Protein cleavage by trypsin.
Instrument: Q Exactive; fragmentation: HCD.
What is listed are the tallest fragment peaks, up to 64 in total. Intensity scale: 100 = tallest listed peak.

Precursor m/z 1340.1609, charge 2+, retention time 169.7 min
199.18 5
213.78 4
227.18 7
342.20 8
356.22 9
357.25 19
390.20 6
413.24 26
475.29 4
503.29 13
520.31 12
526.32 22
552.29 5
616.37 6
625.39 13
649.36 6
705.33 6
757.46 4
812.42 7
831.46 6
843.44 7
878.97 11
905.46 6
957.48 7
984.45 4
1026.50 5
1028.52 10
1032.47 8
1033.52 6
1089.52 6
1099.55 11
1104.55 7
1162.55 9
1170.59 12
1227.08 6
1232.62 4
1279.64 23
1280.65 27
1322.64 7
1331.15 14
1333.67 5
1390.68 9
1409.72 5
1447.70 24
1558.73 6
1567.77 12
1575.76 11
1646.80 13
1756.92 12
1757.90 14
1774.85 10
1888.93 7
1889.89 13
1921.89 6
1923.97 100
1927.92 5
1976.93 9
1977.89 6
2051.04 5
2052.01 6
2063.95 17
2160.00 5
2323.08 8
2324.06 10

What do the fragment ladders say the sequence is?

The neutral mass calculated from the precursor m/z 1340.1609 and charge 2+ is 2678.307 Da.

y series, C-terminal end first, starting from the mass of water plus a proton (19.018):
y ion 357.25: +338.23 = a gap, left open
y ion 520.31: +163.06 = Y
y ion 649.36: +129.05 = E
y ion 843.44: +194.08 = H(+57.02)
y ion 957.48: +114.04 = N
y ion 1028.52: +71.04 = A
y ion 1099.55: +71.03 = A
y ion 1170.59: +71.04 = A
y ion 1333.67: +163.08 = Y
y ion 1390.68: +57.01 = G
y ion 1447.70: +57.02 = G
y ion 1575.76: +128.06 = Q
y ion 1646.80: +71.04 = A
y ion 1774.85: +128.05 = Q
y ion 1889.89: +115.04 = D
y ion 1976.93: +87.04 = S
y ion 2063.95: +87.02 = S
From: last y ion; to: whole peptide (MH+); difference: 615.36 = a gap, left open

b series from the N-terminal end, starting value H+ (1.007):
b2 227.18: +226.17 = possibly L/I + L/I
b3 356.22: +129.04 = E
b4 503.29: +147.07 = F
b5 616.37: +113.08 = L/I
b ion 905.46: +289.09 = maybe C(+57.02) + E; order not shown
b ion 1033.52: +128.06 = Q
b ion 1104.55: +71.03 = A
b ion 1232.62: +128.07 = Q
b ion 2160.00: +927.38 = a gap, left open

What the steps support is <226.17>EFLSSDQAQGGYAAANH(+57.02)EY<338.23>; they leave the rest open. Any L could be I.

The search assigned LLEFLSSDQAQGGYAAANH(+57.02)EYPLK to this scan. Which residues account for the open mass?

226.17 = LL (calculated 226.168)
338.23 = PLK (calculated 338.232)
Calculated mass 2678.298 Da; observed 2678.307 Da.

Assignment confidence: 0.90
Explained peaks: y3 357.25, y4 520.31, y5 649.36, y6 843.44, y7 957.48, y8 1028.52, y9 1099.55, y10 1170.59, y11 1333.67, y12 1390.68, y13 1447.70, y14 1575.76, y15 1646.80, y16 1774.85, y17 1889.89, y18 1976.93, y19 2063.95, y19++ 1032.47, y21++ 1162.55, y22++ 1227.08, b2 227.18, b3 356.22, b4 503.29, b5 616.37, b8 905.46, b9 1033.52, b10 1104.55, b11 1232.62, b20 2160.00, b21 2323.08, y14-NH3 1558.73, a2 199.18, a4 475.29, precursor-H2O++ 1331.15, internal LEF 390.20